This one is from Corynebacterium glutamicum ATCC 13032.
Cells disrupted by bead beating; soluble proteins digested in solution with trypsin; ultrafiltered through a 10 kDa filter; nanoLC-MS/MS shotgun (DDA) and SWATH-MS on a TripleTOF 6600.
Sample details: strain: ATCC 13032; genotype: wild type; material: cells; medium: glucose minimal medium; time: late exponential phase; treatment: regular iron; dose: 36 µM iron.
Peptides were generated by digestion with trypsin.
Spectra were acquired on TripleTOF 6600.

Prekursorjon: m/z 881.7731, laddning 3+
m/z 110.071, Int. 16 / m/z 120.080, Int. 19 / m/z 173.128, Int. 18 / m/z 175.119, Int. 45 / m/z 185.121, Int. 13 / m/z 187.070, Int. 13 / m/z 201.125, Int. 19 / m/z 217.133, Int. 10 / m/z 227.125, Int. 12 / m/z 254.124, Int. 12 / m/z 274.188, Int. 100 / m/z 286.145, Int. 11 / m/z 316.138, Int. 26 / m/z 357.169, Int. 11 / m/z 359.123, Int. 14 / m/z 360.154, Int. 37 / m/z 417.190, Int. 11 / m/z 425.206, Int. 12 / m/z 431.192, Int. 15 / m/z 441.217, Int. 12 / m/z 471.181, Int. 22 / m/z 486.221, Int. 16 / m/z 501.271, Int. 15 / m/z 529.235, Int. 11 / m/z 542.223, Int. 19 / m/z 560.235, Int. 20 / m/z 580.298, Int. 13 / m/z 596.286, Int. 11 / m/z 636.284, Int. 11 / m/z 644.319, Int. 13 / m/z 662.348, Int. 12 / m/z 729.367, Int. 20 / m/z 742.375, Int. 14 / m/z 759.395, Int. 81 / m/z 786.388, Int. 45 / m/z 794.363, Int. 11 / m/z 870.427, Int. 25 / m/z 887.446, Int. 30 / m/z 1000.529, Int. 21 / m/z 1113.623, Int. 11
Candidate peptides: {"SIDAGDLGIEPFDAELIQPSSVDVR": "90%"}
Chemical formula: C115H183N29O42
Calculated mass: 2642.3075 Da
Matched intensity: 59%
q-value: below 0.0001
Source protein: dCTP deaminase, dUMP-forming (dcd, Q8NLT9)
Location: 11-35
Observed mass: 2642.297 Da
Ions assigned: y1 = 175.119, y2 = 274.188, y6 = 662.348, y7 = 759.395, y8 = 887.446, y9 = 1000.529, y10 = 1113.623, b2 = 201.125, y7-NH3 = 742.375, y8-NH3 = 870.427, a2 = 173.128, int(DA) = 187.070, int(PFD) = 360.154, int(PFDA) = 431.192, int(PSSVD) = 486.221, int(PFDAE) = 560.235, immonium F = 120.080